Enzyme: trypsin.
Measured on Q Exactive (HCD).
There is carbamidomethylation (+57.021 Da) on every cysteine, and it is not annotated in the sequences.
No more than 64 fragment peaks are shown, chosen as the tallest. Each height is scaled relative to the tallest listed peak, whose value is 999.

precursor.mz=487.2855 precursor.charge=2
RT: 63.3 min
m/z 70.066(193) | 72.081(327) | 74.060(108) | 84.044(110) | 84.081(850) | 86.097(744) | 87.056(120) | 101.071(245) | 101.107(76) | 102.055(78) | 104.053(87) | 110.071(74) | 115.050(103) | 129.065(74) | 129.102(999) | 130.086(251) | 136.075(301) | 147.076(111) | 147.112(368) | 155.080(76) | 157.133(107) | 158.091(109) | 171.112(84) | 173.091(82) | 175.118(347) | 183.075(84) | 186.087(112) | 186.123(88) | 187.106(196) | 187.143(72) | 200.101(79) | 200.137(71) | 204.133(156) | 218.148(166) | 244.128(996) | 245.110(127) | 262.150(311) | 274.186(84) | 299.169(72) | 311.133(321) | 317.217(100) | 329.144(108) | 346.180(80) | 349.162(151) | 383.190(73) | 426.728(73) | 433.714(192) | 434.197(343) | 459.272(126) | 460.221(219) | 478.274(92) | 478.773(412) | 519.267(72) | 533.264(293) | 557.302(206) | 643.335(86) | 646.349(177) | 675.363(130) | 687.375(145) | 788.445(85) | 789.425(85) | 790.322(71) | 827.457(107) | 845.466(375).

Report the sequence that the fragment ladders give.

Precursor: m/z 487.2855; charge: 2+; neutral mass: 972.556 Da.

Series: y; read from: C-terminus; start: water plus a proton (19.018):
y1 147.112: +128.094 = K
y2 218.148: +71.036 = A
y ion 675.363: +457.215 = a gap of unknown composition
y ion 788.445: +113.082 = L/I
y ion 845.466: +57.021 = G
Beyond the last y ion, up to the whole peptide (MH+): 128.10 = K

b ions, from the N-terminus, starting at a proton (1.007):
b2 186.123: +185.116 = maybe G + K; order not shown
b ion 643.335: +457.212 = a gap of unknown composition
b ion 827.457: +184.122 = maybe A + L/I; order not shown
What is left from the last b ion to MH+ less water: 128.10 = K

Given the precursor mass, the b ion at 643.335 and the y ion at 675.363 break bonds that are 344.13 apart: a gap of unknown composition
Given the precursor mass, the b ion at 643.335 and the y ion at 218.148 break bonds that are 113.09 apart: L/I

Combined: KGL<gap 344.13>LAK. These steps give only the mass of each gap. Mass does not tell L from I, so L stands for either.

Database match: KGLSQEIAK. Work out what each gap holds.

SQE accounts for the 344.13 gap (calc. 344.133).
Whole peptide: calculated 972.560 Da, measured 972.556.

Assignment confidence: 99%
Labelled peaks:
147.112  y1
218.148  y2
675.363  y6
788.445  y7
845.466  y8
186.123  b2
643.335  b6
827.457  b8
129.102  y1-H2O
130.086  y1-NH3
200.137  y2-H2O
101.107  a1
478.274  prec-H2O 2+
478.773  prec-NH3 2+
84.044  immonium E-H2O
84.081  immonium K-NH3
86.097  immonium L/I
101.071  immonium Q
102.055  immonium E